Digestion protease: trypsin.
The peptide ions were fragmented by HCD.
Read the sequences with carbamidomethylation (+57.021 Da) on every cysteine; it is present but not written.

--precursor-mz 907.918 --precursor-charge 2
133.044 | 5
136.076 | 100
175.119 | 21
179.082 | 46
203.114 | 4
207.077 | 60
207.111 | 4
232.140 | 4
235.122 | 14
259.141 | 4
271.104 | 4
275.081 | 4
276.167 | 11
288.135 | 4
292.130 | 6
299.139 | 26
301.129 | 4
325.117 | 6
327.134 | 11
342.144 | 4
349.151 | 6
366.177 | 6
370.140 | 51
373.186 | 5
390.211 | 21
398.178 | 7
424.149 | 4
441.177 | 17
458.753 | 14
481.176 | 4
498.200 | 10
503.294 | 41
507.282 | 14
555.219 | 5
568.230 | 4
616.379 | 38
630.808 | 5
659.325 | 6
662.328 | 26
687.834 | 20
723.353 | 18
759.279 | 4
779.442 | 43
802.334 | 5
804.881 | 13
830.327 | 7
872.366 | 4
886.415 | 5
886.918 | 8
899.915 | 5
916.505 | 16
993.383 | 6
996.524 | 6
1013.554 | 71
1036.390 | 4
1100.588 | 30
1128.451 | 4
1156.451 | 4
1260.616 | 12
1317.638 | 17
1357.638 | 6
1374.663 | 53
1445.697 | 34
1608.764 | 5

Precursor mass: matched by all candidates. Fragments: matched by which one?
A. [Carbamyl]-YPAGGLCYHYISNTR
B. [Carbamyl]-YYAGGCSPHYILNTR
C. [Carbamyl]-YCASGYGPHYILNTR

B, sequence [Carbamyl]-YYAGGCSPHYILNTR. Ion matches (b and y): 6 for A, 27 for B and 14 for C.

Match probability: 99%
Ion assignments: immonium Y = 136.08, y8 = 1013.55, b1 = 207.08, y12 = 1374.66, b2 = 370.14, a1 = 179.08, y6 = 779.44, y4 = 503.29, y5 = 616.38, y13 = 1445.70, y9 = 1100.59, y1 = 175.12, y3 = 390.21, y12^2+ = 687.83, y13^2+ = 723.35, b3 = 441.18, y11 = 1317.64, y7 = 916.51, y7^2+ = 458.75, y8^2+ = 507.28, y14^2+ = 804.88, y10 = 1260.62, y2 = 276.17, b4 = 498.20, y11^2+ = 659.33, y12-17 = 1357.64, y8-17 = 996.52, internal YAG = 292.13, internal YAGG = 349.15, y3-17 = 373.19, y14 = 1608.76, immonium C(cam) = 133.04, b5 = 555.22, y10^2+ = 630.81, internal HY = 301.13, b9 = 1036.39, a2 = 342.14, internal GGC = 275.08, y2-17 = 259.14